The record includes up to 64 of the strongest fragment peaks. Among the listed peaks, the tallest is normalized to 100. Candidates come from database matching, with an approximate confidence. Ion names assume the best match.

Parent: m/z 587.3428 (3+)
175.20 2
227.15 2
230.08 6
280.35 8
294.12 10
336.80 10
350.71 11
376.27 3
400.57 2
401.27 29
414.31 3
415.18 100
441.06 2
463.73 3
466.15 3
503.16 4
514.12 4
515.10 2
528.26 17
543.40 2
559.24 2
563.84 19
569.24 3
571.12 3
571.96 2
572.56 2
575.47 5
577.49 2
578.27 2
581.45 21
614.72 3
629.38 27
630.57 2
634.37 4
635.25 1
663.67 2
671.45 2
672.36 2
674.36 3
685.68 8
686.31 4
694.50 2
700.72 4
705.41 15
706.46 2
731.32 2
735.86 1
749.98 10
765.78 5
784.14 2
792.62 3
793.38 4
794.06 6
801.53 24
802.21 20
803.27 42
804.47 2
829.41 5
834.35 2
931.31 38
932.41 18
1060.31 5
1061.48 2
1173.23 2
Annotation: y4 at 503.16, y5 +M at 634.37, y6 +A at 705.41, y7 +E at 834.35, y8 +P at 931.31, y8 2+ at 466.15, y9 +E at 1060.31, b1 2+ +[+229.1629]-K[+229.1629] at 294.12, b2 2+ +I at 350.71, b3 +E at 829.41, b3 2+ at 415.18, b4 2+ +P at 463.73, b5 2+ +E at 528.26, b6 2+ +A at 563.84, b7 2+ +M at 629.38, b8 2+ +L at 685.68, b9 2+ +Q at 749.98, b10 2+ +S at 793.38, a1 at 559.24, a2 at 672.36, a3 at 801.53, parent-H2O 3+ at 581.45, y5 isotope at 635.25, y6 isotope at 706.46, y8 isotope at 932.41, y9 isotope at 1061.48
Proposed peptides: {"[+229.1629]-K[+229.1629]IEPEAMLQSR": 0.99}
Calculated monoisotopic mass: 1759.0068 Da
Mass error: -0.1 ppm
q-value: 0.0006
Protein match: Band 4.1-like protein 1 (Epb41l1, Q9Z2H5)
Residues: 709-719
Species: Mus musculus

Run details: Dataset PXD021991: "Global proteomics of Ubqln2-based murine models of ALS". Species listed for the study: Homo sapiens and Mus musculus. Recorded for this sample: material: hippocampus; tmt channels: Ubqln2 knockout and wild type littermates mixed; method: TMT10-plex SPS-MS3, Orbitrap Fusion; fraction: 11. Cleaved with trypsin. Spectra were acquired by CID fragmentation. Fragment tolerance: 0.5 m/z.